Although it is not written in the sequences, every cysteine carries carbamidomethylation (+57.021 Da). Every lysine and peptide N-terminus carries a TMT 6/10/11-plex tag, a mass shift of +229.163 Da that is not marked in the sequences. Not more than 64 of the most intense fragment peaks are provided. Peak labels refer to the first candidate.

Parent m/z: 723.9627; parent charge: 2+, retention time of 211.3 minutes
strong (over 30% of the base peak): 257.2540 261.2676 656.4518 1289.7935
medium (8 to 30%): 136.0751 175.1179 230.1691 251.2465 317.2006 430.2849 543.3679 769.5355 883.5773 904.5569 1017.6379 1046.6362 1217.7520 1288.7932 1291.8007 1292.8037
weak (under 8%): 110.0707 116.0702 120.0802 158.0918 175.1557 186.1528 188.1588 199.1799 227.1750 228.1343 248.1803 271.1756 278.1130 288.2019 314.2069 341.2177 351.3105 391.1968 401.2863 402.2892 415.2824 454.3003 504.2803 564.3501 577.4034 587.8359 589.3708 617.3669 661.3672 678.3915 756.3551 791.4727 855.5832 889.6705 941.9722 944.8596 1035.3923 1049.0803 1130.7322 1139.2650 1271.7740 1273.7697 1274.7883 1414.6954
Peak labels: imm Y (136.08) | y1-NH3 (158.09) | y1 (175.12) | tag ion (230.17) | y2-NH3 (271.18) | y2 (288.20) | b1 (317.20) | int. LLN (341.22) | int. LNY (391.20) | y3 (401.29) | a2 (402.29) | b2 (430.28) | int. LLLN (454.30) | int. LLNY (504.28) | b3 (543.37) | y4 (564.35) | b4 (656.45) | y5-NH3 (661.37) | y5 (678.39) | b5 (769.54) | y6 (791.47) | a6 (855.58) | b6 (883.58) | y7 (904.56) | y8 (1017.64) | b7 (1046.64) | y9 (1130.73)
Likeliest peptide: SLLLLNYLIR
Confidence: 99%
Competing matches: none close
Elemental formula: C66[13C]4H120N15[15N]O16; Monoisotopic mass: 1445.9173 Da; Mass error: -4.4 ppm; Explained intensity: 43%; Cleavages seen: 9 of 9; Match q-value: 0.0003; Protein: ENTH domain-containing protein (MGAL_10B092341A, A0A8B6GQZ1); Position in protein: 84-93; Taxon: Mytilus galloprovincialis

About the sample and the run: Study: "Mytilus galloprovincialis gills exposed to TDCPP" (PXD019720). The sample was obtained from Mytilus galloprovincialis. The sample: run type: fraction series; material: gills; mixed conditions: control, solvent control (acetone) and TDCPP 10 µg/L at 7 and 28 days; extract: high pH reversed-phase peptide fraction; fraction: fraction 8. The proteins underwent trypsin digestion. Recorded on LTQ Orbitrap Elite.